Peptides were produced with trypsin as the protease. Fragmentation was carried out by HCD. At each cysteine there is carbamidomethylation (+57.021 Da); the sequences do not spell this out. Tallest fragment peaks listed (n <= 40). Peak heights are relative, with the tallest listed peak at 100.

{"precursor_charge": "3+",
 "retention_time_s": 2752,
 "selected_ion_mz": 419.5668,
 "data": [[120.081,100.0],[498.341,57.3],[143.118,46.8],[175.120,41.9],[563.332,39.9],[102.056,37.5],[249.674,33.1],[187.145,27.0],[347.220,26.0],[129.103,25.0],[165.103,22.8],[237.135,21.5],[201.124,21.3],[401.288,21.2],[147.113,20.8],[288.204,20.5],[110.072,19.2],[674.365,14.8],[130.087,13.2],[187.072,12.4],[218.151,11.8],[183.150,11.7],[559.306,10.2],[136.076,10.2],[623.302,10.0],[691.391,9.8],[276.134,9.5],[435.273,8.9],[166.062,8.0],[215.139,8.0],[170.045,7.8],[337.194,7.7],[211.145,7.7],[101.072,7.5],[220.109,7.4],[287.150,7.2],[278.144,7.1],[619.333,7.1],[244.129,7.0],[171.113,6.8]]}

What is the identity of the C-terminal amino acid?
Residue: arginine (R).

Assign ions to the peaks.
102.06,imm. E
175.12,y1
244.13,b2
249.67,y4^2
278.14,b5-18^2
287.15,b5^2
288.20,y2
401.29,y3
498.34,y4

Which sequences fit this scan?
KDDITGEPLIR
Probability correct: 0.99

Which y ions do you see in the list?
y1, y2, y3 and y4.

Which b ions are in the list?
b2 and b5.

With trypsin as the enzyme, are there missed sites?
Uncut after K1; total 1.

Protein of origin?
Adenylate kinase 2, mitochondrial (AK2, P54819), residues 164 to 174.